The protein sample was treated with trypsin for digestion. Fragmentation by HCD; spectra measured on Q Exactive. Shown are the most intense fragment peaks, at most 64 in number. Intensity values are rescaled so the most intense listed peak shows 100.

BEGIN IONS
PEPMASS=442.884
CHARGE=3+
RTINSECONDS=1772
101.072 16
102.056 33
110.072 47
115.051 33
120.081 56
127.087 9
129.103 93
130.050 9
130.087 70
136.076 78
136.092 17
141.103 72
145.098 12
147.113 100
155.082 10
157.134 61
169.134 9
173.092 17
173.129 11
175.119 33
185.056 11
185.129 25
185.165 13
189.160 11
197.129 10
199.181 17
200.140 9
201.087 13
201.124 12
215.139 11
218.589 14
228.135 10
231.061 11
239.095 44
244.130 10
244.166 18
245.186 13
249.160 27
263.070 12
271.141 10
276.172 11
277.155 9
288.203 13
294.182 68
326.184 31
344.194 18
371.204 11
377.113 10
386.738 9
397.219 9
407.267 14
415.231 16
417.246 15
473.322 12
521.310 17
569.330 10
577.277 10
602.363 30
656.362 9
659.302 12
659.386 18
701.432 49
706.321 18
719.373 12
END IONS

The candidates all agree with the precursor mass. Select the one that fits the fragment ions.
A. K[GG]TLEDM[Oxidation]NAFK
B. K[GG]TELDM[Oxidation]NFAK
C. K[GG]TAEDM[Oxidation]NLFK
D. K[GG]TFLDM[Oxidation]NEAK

Candidate C.

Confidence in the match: very high
Fragment ions:
ion	m/z
immonium E	102.056
immonium F	120.081
y1-H2O	129.103
y1-NH3	130.087
y1	147.113
y2-H2O	276.172
y2-NH3	277.155
y2	294.182
b2-H2O	326.184
b2	344.194
internal DM[Oxidation]N	377.113
b3-H2O	397.219
y3	407.267
b3	415.231
y4	521.310
b5	659.302
y6-CH4SO	719.373